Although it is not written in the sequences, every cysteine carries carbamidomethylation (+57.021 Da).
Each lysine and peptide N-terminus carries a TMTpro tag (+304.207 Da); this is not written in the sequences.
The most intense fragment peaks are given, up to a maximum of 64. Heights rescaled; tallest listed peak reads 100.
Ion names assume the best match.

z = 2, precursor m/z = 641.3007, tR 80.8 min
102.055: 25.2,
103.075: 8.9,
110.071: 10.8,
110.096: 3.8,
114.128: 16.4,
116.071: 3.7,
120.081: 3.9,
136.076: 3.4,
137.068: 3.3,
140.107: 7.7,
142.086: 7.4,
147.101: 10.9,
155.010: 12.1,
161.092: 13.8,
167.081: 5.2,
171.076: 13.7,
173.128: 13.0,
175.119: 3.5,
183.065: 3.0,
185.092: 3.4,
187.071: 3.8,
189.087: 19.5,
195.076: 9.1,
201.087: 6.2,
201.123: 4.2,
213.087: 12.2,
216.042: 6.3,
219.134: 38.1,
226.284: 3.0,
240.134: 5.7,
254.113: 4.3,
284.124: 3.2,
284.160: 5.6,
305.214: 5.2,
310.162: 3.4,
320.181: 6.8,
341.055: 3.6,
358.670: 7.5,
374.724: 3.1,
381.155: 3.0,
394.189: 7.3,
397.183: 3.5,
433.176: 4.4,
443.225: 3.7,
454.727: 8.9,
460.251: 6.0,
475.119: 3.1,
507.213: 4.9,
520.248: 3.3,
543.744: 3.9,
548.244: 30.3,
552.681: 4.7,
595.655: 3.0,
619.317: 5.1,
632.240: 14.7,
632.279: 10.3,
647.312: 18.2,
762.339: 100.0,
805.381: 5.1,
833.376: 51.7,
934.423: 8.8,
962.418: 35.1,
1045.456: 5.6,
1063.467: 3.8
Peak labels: 102.055 -> imm E, 136.076 -> imm Y, 161.092 -> int. TS-CO, 171.076 -> int. TS-H2O, 187.071 -> int. DA, 189.087 -> int. TS, 201.087 -> int. AE, 201.123 -> y2-H2O, 216.042 -> imm Y(ph), 219.134 -> y2, 305.214 -> tag ion, 320.181 -> y3, 520.248 -> a1, 548.244 -> b1, 619.317 -> a2, 647.312 -> b2, 762.339 -> b3, 805.381 -> a4, 833.376 -> b4, 934.423 -> a5, 962.418 -> b5, 1045.456 -> b6-H2O, 1063.467 -> b6
Proposed peptide: Y(ph)VDAETSL (confidence 99%)
Mods: phosphorylation on Y1; Monoisotopic mass: 1280.5862 Da; Precursor mass error: +0.5 ppm; Explained intensity: 61%; Bonds covered: 6 of 7; Species: Homo sapiens; Neutral mass: 1280.587 Da; Residues whose order the peaks leave open: S7-L8

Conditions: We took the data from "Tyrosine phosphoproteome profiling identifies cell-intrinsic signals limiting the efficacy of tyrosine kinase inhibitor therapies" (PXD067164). The sample was prepared from Homo sapiens. Sample details: material: cultured cancer cells; medium: RPMI-1640 with 10% FBS; extract: phosphotyrosine peptide immunoprecipitation then Fe-NTA enrichment. Digested with trypsin. Instrument: Orbitrap Exploris 480 (fragmentation by HCD).